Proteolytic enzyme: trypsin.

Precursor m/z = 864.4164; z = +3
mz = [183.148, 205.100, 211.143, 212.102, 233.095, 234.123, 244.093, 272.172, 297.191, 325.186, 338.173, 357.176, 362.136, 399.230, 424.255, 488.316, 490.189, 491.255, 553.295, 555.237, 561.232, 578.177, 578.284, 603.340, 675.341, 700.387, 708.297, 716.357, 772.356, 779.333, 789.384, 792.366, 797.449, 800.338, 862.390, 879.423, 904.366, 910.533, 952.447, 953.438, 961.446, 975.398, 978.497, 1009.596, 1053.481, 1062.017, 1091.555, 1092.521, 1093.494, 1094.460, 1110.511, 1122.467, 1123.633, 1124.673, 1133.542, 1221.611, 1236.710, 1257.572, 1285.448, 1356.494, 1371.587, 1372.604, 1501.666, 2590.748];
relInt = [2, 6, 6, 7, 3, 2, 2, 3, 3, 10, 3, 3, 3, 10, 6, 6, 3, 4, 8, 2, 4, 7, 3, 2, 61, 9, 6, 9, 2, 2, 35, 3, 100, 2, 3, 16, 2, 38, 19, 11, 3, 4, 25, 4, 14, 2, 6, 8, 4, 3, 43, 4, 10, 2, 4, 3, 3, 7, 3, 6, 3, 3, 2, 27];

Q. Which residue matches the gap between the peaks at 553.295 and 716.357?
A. Gap: 163.062 | Match: tyrosine (Y) | Residue mass: 163.063

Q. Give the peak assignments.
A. y5 at 491.255; y6 at 578.284; y7 at 675.341; y7^2 at 338.173; y8 at 789.384; y9 at 952.447; y10 at 1053.481; y11 at 1110.511; y12 at 1257.572; b2 at 212.102; b3 at 325.186; b4 at 424.255; b5 at 553.295; b6 at 716.357; b7 at 879.423; b8 at 978.497; y8-NH3 at 772.356; y11-NH3 at 1093.494; b7-NH3 at 862.390; a3 at 297.191; internal PL-CO at 183.148; internal PL at 211.143; internal EN at 244.093; internal IEN at 357.176

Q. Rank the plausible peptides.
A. NPLVEYYVIENFGTYNPSSGATR
Estimated probability: 99%
Not ruled out: n/a

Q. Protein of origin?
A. Endo-1,4-beta-xylanase (SMACR_00595, A0A8S8ZH24), residues 111 to 133.